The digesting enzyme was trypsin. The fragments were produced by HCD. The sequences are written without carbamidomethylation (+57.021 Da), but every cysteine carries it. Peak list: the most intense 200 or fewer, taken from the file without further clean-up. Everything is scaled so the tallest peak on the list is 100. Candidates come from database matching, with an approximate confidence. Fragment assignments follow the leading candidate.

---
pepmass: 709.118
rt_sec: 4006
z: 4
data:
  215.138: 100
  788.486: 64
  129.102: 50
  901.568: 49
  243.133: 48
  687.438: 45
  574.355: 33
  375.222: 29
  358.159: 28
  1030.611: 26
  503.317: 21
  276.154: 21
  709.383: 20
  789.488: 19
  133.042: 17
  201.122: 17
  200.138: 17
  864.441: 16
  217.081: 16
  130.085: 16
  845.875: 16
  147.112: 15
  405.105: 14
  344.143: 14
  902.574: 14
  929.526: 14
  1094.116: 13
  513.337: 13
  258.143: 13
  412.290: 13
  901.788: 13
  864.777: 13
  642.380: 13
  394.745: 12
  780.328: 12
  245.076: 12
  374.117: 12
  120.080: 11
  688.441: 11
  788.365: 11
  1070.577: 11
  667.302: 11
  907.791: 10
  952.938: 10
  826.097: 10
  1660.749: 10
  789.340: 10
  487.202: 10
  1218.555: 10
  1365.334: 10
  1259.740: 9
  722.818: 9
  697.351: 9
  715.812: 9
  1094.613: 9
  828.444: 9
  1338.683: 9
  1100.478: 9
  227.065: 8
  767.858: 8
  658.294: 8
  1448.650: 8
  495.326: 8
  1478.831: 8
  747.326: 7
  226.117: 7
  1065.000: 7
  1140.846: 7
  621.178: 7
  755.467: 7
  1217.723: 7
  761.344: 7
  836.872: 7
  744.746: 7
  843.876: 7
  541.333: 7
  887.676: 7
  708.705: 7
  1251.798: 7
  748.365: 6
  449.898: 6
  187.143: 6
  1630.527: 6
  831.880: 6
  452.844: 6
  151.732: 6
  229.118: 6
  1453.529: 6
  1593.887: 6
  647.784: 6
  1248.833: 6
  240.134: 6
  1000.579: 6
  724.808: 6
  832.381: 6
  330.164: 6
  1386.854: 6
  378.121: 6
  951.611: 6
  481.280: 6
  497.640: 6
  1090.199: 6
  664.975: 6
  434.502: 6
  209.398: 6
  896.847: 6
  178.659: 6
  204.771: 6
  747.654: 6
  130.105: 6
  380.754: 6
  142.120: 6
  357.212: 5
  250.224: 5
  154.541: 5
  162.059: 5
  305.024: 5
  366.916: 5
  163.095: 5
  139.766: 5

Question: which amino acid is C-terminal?
K (lysine).

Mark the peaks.
  147.112 y1
  276.154 y2
  375.222 y3
  503.317 y4
  574.355 y5
  687.438 y6
  788.486 y7
  394.745 y7^2+
  901.568 y8
  1030.611 y9
  929.526 y16^2+
  826.097 y21^3+
  864.441 y22^3+
  243.133 b2
  358.159 b3
  487.202 b4
  788.365 b13^2+
  845.875 b14^2+
  129.102 y1-H2O
  130.085 y1-NH3
  258.143 y2-H2O
  357.212 y3-H2O
  836.872 b14-H2O^2+
  1065.000 b18-H2O^2+
  215.138 a2
  330.164 a3
  200.138 int. AK
  201.122 int. DI-CO
  217.081 int. SE
  227.065 int. ED-H2O
  229.118 int. DI
  245.076 int. ED
  344.143 int. DID
  374.117 int. EDE
  405.105 int. DEC
  412.290 int. LAKV
  133.042 imm(C(cam))
  130.105 y1-H2O 13C
  688.441 y6 13C
  789.488 y7 13C
  864.777 y22^3+ 13C
  902.574 y8 13C

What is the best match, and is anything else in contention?
LEDECSELKKDIDDLELTLAKVEK
Certainty: confident

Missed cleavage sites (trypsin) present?
n = 3; after K9, K10 and K21.

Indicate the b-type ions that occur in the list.
b2, b3, b4, b13 and b14.

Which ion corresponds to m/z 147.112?
The peak at m/z 147.112 comes from y1, that is, the last residue (K), charge 1+.